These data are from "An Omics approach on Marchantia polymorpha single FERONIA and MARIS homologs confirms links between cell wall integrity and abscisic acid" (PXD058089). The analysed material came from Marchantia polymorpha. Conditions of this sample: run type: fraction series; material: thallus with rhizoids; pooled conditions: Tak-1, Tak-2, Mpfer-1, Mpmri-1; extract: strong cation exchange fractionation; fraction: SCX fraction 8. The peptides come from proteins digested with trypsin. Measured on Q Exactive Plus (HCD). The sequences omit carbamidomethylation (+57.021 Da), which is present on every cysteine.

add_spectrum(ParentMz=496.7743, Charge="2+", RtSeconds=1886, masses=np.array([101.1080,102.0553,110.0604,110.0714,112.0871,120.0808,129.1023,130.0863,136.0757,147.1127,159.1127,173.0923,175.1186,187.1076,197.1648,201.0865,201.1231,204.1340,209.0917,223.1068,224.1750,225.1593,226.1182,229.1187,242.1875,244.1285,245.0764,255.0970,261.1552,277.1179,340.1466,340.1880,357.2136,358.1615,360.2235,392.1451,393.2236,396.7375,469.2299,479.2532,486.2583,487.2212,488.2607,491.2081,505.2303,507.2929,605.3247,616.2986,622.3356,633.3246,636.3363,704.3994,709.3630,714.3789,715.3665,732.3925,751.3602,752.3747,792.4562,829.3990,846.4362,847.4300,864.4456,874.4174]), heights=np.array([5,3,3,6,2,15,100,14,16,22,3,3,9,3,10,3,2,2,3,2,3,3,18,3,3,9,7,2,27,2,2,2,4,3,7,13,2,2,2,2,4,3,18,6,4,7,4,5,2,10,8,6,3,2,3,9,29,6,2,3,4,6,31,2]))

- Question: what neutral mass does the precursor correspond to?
  Take the m/z, subtract 1.00728, multiply what remains by 2, and you get 991.534 Da.

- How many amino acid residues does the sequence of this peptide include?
  Peptide length = 8 residues.

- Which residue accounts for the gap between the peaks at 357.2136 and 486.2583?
  They sit 129.0447 apart, and that matches glutamate (E) (residue mass 129.0426).

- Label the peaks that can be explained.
  147.1127 y1, 261.1552 y2, 360.2235 y3, 507.2929 y4, 636.3363 y5, 751.3602 y6, 864.4456 y7, 242.1875 b2, 357.2136 b3, 486.2583 b4, 633.3246 b5, 732.3925 b6, 846.4362 b7, 129.1023 y1-H2O, 130.0863 y1-NH3, 244.1285 y2-NH3, 224.1750 b2-H2O, 225.1593 b2-NH3, 340.1880 b3-NH3, 469.2299 b4-NH3, 616.2986 b5-NH3, 714.3789 b6-H2O, 715.3665 b6-NH3, 101.1080 a1, 704.3994 a6, 488.2607 parent-NH3++, 201.1231 internal-LD-CO, 229.1187 internal-LD, 245.0764 internal-DE, 277.1179 internal-EF, 358.1615 internal-LDE, 392.1451 internal-DEF, 505.2303 internal-LDEF, 102.0553 Imm-E, 120.0808 Imm-F

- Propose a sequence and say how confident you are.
  KLDEFVNK, near certain

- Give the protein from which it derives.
  Tim44-like domain-containing protein (AXG93_4605s1260, A0A176WM79), residues 178 to 185.

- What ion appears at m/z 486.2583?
  Ion: b4. m/z: 486.2583. Corresponds to the first 4 residues (KLDE), charge 1+.

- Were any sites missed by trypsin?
  The enzyme failed to cut after K1, giving a count of 1.

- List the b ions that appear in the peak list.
  b2, b3, b4, b5, b6 and b7.